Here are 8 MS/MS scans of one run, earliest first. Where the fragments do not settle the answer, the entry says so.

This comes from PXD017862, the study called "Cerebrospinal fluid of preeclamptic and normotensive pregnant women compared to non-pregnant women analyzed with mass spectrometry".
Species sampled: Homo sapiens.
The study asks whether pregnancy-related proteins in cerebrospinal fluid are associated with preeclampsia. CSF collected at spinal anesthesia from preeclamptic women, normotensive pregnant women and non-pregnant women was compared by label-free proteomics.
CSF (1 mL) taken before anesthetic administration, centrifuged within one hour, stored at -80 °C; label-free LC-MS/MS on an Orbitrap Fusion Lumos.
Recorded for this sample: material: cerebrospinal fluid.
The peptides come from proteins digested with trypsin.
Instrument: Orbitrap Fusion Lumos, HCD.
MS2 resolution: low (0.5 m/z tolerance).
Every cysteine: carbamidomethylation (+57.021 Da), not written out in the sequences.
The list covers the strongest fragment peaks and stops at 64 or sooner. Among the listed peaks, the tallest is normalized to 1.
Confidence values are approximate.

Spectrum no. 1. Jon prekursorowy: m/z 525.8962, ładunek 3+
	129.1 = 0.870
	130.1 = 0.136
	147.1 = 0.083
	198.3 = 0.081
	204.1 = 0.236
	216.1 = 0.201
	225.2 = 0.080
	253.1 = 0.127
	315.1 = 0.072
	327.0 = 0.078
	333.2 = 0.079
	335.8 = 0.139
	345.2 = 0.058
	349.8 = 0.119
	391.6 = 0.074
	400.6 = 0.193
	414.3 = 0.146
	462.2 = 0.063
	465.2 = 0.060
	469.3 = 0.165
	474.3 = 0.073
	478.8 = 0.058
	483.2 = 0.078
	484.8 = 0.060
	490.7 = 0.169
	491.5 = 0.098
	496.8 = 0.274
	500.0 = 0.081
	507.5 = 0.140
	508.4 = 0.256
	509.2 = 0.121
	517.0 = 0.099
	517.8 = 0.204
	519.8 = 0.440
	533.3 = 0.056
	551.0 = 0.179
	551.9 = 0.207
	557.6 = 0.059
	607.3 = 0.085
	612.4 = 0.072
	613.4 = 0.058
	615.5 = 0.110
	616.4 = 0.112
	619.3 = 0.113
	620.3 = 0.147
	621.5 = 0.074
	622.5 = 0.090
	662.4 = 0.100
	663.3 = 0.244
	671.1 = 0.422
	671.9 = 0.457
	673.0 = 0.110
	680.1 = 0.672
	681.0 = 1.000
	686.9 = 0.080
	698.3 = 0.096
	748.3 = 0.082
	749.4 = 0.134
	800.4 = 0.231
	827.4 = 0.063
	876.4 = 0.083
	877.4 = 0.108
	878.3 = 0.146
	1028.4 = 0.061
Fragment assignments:
- 147.1: y1
- 204.1: y2
- 333.2: y3
- 462.2: y4
- 533.3: y5
- 620.3: y6
- 749.4: y7
- 878.3: y8
- 508.4: y9^2
- 551.9: y10^2
- 616.4: y11^2
- 681.0: y12^2
- 216.1: b2
- 345.2: b3
- 474.3: b4
- 698.3: b6
- 349.8: b6^2
- 827.4: b7
- 414.3: b7^2
- 478.8: b8^2
- 622.5: b11^2
- 686.9: b12^2
- 129.1: y1-H2O
- 315.1: y3-H2O
- 607.3: y11-H2O^2
- 671.9: y12-H2O^2
- 519.8: parent-H2O^3
Top hit: SKEESHEQ[Deamidated]SAEQ[Deamidated]GK
Probability: 0.99
Close rivals: none found
Elemental formula: C62H98N18O30
Observed mass: 1574.667 Da
Order not fixed by the main ion series: S1-K2

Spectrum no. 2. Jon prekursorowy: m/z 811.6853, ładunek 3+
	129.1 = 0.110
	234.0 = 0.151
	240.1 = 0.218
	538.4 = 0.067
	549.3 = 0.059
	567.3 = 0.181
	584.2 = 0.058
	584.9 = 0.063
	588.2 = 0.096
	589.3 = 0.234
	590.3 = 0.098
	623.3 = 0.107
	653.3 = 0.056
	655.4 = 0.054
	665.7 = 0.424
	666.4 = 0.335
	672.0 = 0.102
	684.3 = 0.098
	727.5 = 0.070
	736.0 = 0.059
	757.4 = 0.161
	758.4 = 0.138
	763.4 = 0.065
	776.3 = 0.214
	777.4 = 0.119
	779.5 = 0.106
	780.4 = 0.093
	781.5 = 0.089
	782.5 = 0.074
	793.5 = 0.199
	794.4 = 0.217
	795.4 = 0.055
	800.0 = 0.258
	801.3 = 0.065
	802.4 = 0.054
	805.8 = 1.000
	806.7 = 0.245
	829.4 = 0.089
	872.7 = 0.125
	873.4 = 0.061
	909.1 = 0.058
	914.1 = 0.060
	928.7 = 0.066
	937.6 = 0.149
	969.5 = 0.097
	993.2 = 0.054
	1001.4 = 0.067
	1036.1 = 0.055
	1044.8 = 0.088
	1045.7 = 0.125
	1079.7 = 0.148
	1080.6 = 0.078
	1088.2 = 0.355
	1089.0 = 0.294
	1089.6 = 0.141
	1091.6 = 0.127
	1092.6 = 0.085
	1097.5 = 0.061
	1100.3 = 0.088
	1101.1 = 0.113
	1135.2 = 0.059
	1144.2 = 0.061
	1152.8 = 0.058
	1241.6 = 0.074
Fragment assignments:
- 234.0: y2
- 589.3: y5
- 969.5: y8
- 1097.5: y9
- 549.3: y9^2
- 1241.6: y11
- 672.0: y12^2
- 829.4: y15^2
- 872.7: y16^2
- 937.6: y17^2
- 1001.4: y18^2
- 1044.8: y19^2
- 1088.2: y20^2
- 1152.8: y21^2
- 776.3: b7
- 1100.3: b20^2
- 129.1: y1-H2O
- 727.5: y13-H2O^2
- 240.1: b2-H2O
- 914.1: b17-H2O^2
- 588.2: b11-NH3^2 or b11-H2O^2
- 1079.7: y20-H2O^2 or y9-H2O
- 1091.6: b10 or b20-H2O^2
- 805.8: parent-H2O^3
- 590.3: y5 iso1
- 777.4: b7 iso1
Top hit: EKSSQESGEETGSQENHPQ[Deamidated]ESK
Probability: 0.75
Close rivals: EKSSQESGEETGSQEN[Deamidated]HPQESK (prob. 0.20)
Observed mass: 2432.034 Da

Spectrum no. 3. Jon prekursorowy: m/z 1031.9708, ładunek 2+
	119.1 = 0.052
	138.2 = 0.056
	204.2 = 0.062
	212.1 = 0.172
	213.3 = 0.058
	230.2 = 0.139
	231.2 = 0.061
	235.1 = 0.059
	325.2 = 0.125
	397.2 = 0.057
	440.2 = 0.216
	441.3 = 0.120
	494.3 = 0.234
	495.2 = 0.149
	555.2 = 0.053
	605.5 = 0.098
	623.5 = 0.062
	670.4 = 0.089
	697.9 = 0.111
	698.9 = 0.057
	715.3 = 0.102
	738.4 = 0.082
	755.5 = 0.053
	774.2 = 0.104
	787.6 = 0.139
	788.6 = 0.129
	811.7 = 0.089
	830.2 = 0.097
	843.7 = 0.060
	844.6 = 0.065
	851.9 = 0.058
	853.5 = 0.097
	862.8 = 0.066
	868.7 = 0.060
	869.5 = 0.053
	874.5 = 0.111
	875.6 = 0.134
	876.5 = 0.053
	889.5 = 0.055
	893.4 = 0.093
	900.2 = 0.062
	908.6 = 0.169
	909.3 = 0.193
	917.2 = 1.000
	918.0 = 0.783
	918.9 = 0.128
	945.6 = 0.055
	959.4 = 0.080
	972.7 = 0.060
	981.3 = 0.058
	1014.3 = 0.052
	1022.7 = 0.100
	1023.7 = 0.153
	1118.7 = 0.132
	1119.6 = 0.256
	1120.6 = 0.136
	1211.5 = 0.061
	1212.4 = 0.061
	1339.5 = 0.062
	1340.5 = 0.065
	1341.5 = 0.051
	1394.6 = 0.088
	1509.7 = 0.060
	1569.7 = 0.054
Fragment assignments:
- 494.3: y4
- 623.5: y5
- 738.4: y6
- 875.6: y7
- 1022.7: y8
- 1119.6: y9
- 1394.6: y11
- 697.9: y11^2
- 1509.7: y12
- 755.5: y12^2
- 917.2: y15^2
- 230.2: b2
- 441.3: b4
- 1569.7: b13
- 605.5: y5-H2O
- 908.6: y15-H2O^2
- 212.1: b2-H2O
- 876.5: y7 iso1
- 1120.6: y9 iso1
Top hit: TQPNLDN[Deamidated]CPFHDQ[Deamidated]PHLK
Probability: 0.90
Close rivals: none found
Elemental formula: C89H131N25O30S
Observed mass: 2061.927 Da
Order not fixed by the main ion series: T1-Q2, P3-N4, N7-C8, P14-K17

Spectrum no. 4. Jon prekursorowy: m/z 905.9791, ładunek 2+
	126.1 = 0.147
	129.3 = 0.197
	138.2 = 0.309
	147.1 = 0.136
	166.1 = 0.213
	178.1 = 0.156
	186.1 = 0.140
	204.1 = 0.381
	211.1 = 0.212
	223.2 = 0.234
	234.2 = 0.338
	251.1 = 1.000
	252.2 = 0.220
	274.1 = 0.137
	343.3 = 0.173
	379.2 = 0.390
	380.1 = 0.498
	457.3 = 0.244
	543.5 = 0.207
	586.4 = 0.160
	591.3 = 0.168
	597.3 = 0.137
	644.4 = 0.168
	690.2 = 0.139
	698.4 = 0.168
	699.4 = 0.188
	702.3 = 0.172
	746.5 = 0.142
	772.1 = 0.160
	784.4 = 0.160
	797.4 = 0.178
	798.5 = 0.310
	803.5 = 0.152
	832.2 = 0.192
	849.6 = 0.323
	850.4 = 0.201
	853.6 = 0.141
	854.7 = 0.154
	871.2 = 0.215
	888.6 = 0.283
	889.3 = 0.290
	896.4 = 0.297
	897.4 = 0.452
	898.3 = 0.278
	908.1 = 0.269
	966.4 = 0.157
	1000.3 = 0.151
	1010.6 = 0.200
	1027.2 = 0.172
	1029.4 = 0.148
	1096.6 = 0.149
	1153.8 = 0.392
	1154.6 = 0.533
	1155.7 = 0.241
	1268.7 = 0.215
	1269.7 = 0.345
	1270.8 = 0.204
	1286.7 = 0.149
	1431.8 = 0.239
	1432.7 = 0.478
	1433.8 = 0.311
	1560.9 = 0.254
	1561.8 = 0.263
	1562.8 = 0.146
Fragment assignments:
- 343.3: y3
- 457.3: y4
- 586.4: y5
- 699.4: y6
- 798.5: y7
- 1010.6: y9
- 1154.6: y11
- 1269.7: y12
- 1432.7: y13
- 1560.9: y14
- 849.6: y15^2
- 251.1: b2
- 379.2: b3
- 772.1: y14-H2O^2
- 784.4: b7-NH3
- 896.4: b8-H2O
- 223.2: a2
- 1155.7: y11 iso1
- 1270.8: y12 iso1
- 1433.8: y13 iso1
- 1561.8: y14 iso1
Top hit: LHQYDGSIVVIQ[Deamidated]NPAR
Probability: 0.95
Close rivals: none found
Elemental formula: C80H127N23O25
Observed mass: 1809.944 Da
Order not fixed by the main ion series: G6-S7, I8-V9, P14-R16

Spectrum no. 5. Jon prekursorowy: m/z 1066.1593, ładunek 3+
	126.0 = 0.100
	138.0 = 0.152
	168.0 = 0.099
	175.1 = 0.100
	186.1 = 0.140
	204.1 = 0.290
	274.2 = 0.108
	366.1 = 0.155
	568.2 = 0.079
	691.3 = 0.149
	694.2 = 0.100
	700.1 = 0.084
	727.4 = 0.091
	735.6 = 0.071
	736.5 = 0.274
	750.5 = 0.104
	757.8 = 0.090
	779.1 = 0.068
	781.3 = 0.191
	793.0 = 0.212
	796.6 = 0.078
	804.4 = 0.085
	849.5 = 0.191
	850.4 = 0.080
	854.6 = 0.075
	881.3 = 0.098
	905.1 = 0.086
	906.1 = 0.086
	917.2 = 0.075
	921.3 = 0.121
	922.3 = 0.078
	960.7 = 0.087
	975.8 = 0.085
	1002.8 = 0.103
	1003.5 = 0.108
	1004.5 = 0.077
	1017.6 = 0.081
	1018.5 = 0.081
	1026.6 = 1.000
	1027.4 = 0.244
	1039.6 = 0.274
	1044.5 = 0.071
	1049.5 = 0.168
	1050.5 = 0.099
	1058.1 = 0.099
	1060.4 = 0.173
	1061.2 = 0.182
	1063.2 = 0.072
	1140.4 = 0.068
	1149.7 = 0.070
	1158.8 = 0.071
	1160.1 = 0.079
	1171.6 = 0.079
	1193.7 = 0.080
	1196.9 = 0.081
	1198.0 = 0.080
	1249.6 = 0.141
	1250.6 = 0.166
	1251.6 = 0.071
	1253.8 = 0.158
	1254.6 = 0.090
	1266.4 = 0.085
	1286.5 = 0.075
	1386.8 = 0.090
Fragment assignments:
- 175.1: y1
- 691.3: y6
- 804.4: y7
- 1249.6: y12
- 1386.8: y13
- 750.5: y14^2
- 1158.8: y22^2
- 881.3: b7
- 1286.5: b11
- 736.5: b13^2
- 793.0: b14^2
- 849.5: b15^2
- 906.1: b16^2
- 1140.4: b21^2
- 1196.9: b22^2
- 1253.8: b23^2
- 854.6: y16-H2O^2
- 1149.7: y22-H2O^2
- 1171.6: a10
- 1060.4: parent-H2O^3
Top hit: RHQ[Deamidated]EAQ[Deamidated]EACSSQGLILHGSGMLLPCGSDR
Probability: 0.70
Close rivals: RHQ[Deamidated]EAQEACSSQ[Deamidated]GLILHGSGMLLPCGSDR (prob. 0.05); RHQEAQ[Deamidated]EACSSQ[Deamidated]GLILHGSGMLLPCGSDR (prob. 0.05)
Observed mass: 3195.456 Da

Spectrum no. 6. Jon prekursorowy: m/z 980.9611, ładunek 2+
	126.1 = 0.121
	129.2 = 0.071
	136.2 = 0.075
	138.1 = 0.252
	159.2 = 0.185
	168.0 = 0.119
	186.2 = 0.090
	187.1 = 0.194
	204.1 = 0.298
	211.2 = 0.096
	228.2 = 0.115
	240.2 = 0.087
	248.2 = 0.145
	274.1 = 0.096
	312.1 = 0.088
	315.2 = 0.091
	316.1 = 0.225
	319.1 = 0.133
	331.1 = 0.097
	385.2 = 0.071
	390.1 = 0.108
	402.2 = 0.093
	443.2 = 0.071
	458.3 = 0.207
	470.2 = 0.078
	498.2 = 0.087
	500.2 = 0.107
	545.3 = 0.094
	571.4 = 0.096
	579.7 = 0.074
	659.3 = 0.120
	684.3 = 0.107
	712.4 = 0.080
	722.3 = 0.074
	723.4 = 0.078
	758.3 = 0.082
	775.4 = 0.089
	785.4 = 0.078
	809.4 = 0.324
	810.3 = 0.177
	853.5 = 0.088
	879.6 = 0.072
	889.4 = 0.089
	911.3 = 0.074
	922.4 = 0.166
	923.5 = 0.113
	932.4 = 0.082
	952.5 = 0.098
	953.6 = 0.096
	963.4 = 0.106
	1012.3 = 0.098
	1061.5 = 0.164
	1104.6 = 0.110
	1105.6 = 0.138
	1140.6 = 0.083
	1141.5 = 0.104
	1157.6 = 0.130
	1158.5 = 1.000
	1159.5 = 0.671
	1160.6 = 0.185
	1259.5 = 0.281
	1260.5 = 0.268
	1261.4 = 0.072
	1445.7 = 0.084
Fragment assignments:
- 248.2: y2
- 458.3: y4
- 545.3: y5
- 659.3: y6
- 889.4: y8
- 1061.5: y10
- 1158.5: y11
- 579.7: y11^2
- 1259.5: y12
- 1445.7: y13
- 723.4: y13^2
- 187.1: b2
- 316.1: b3
- 129.2: y1-H2O
- 1141.5: y11-NH3
- 498.2: b5-H2O
- 684.3: b6-H2O
- 785.4: b7-H2O
- 775.4: a7
- 1159.5: y11 iso1
- 1260.5: y12 iso1
Top hit: SVQ[Deamidated]LSWTPGDDN[Deamidated]NSPITK
Probability: 0.90
Close rivals: SVQ[Deamidated]LSWTPGDDNN[Deamidated]SPITK (prob. 0.05)
Elemental formula: C84H129N21O33
Observed mass: 1959.908 Da
Order not fixed by the main ion series: S1-V2, L4-S5, G9-D10, D11-N12, P15-I16, T17-K18

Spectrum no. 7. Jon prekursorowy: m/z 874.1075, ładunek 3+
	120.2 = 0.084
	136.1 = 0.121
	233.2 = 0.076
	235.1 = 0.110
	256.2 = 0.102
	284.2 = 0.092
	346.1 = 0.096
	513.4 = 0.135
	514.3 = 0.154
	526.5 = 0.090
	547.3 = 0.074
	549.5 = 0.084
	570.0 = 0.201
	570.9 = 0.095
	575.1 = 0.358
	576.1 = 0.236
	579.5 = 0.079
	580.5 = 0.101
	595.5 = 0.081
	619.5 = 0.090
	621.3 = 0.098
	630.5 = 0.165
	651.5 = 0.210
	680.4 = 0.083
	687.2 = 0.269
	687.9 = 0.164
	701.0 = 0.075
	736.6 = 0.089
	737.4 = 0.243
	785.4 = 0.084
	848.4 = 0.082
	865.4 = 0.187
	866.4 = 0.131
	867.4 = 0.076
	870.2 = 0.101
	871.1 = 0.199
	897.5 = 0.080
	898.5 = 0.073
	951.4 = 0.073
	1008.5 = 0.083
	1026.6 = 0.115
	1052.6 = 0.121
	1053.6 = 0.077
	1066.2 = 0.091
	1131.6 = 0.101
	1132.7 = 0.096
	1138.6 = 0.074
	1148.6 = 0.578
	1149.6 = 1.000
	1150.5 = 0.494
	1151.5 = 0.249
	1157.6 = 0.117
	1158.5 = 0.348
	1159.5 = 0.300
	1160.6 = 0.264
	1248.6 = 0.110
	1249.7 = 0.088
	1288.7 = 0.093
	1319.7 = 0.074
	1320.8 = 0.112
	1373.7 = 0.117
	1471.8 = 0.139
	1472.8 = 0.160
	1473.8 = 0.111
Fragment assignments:
- 579.5: y5
- 680.4: y6
- 737.4: y7
- 866.4: y8
- 1052.6: y9
- 1149.6: y10
- 575.1: y10^2
- 1248.6: y11
- 1319.7: y12
- 897.5: b7
- 513.4: b8^2
- 1138.6: b9
- 570.0: b9^2
- 687.2: b11^2
- 1471.8: b12
- 736.6: b12^2
- 848.4: y8-H2O
- 1131.6: y10-H2O
- 1008.5: b8-NH3
- 651.5: b10^2 or y12-H2O^2
- 120.2: F immonium
- 136.1: Y immonium
- 867.4: y8 iso1
- 1053.6: y9 iso1
- 1150.5: y10 iso1
- 1249.7: y11 iso1
Top hit: RKAFCSFQIYAVPWQ[Deamidated]GTMTLSK
Probability: 0.90
Close rivals: none found
Elemental formula: C120H182N30O32S2
Observed mass: 2619.301 Da
Order not fixed by the main ion series: R1-F7, M18-K22

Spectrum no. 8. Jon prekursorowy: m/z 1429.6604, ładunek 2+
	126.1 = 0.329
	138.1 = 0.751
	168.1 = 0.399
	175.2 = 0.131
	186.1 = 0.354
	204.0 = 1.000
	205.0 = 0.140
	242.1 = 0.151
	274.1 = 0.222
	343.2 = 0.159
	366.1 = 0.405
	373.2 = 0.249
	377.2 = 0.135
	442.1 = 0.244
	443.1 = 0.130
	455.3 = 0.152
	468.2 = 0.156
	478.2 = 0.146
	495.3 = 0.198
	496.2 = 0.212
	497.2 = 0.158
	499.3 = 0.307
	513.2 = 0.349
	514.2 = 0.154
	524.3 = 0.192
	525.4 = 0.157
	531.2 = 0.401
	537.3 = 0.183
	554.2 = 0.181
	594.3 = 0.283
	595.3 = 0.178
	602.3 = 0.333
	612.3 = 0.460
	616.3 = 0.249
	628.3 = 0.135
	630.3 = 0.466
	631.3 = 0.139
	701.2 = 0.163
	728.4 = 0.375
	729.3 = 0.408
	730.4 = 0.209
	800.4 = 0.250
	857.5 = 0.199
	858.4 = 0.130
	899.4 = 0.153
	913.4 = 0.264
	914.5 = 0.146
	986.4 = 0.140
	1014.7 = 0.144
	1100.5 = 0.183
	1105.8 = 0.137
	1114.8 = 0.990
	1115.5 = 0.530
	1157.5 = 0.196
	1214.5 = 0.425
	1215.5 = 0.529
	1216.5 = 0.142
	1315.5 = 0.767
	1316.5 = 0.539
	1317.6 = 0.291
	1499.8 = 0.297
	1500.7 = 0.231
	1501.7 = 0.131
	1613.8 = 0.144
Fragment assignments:
- 175.2: y1
- 377.2: y3
- 524.3: y4
- 728.4: y6
- 857.5: y7
- 1100.5: y9
- 1157.5: y10
- 1214.5: y11
- 1315.5: y12
- 1499.8: y14
- 1114.8: y21^2
- 373.2: b4
- 531.2: b6
- 630.3: b7
- 899.4: b10
- 442.1: b5-H2O
- 513.2: b6-H2O
- 612.3: b7-H2O
- 602.3: a7
- 986.4: y8 or b11
- 514.2: b6-H2O iso1
- 631.3: b7 iso1
- 858.4: y7 iso1
- 1316.5: y12 iso1
- 1500.7: y14 iso1
Top hit: MGPSSAVPGDSMQLAITGGNEEGFFTTR selected as M+1
Probability: 0.85
Close rivals: none found
Elemental formula: C121H189N33O43S2
Observed mass: 2857.306 Da (M+1 peak)
Order not fixed by the main ion series: M1-S4, S5-A6, P8-D10, S11-L14, A15-I16, N20-E21, G23-F24